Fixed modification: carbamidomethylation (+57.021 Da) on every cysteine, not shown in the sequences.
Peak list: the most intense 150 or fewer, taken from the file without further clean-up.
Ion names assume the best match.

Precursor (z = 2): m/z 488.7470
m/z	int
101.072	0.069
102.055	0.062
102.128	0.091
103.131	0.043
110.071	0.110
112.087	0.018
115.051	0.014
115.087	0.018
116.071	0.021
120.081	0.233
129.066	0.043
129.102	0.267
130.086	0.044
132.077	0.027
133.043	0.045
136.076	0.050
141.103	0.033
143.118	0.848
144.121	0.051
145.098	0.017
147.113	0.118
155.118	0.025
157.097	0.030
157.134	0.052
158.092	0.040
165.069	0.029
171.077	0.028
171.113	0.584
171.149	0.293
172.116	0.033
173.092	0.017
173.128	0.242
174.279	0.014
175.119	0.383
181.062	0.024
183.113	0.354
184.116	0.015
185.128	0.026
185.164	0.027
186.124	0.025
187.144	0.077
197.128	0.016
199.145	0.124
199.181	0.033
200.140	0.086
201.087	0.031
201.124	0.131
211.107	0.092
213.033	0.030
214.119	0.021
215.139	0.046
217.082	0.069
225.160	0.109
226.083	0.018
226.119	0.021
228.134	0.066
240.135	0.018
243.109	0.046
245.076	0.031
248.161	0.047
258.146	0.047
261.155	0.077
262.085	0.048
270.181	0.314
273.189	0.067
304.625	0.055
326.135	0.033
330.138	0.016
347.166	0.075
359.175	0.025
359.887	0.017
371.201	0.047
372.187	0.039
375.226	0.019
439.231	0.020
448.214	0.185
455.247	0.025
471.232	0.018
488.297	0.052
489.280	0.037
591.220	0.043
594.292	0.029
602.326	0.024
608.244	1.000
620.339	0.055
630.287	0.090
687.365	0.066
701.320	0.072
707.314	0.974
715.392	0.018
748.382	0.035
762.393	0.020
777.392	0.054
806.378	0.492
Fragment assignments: [(175.119, "y(1) +R"), (347.166, "y(3) +GD"), (448.214, "y(4) +T"), (608.244, "y(5) +C"), (304.625, "y(5)²⁺"), (707.314, "y(6) +V"), (806.378, "y(7) +V"), (171.113, "b(2) +GI"), (270.181, "b(3) +V"), (158.092, "y(1)-NH3"), (330.138, "y(3)-NH3"), (591.220, "y(5)-NH3"), (143.118, "a(2)"), (171.149, "internal VV-CO"), (199.145, "internal VV"), (262.085, "internal CT"), (359.175, "internal VVC"), (112.087, "Imm-R-NH3"), (133.043, "Imm-C(cam)"), (144.121, "a(2) iso1"), (172.116, "b(2) iso1")]
Candidates, best first:
1. GIVVCTGDR (99%)
Chemical formula: C39H69N13O14S; Monoisotopic mass: 975.4808 Da; Precursor error: -1.3 ppm; Bonds covered: 6 of 8; Organism: Danio rerio; Order not shown by the fragments: G1-I2, G7-D8

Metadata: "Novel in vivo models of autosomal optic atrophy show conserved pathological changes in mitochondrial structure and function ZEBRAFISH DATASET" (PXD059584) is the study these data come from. The sample was sourced from Danio rerio. Sample conditions: material: larval heads. Protein cleavage by trypsin. Instrument used: Q Exactive. Processing: isotope clusters collapsed and converted to charge 1; other peaks left as measured.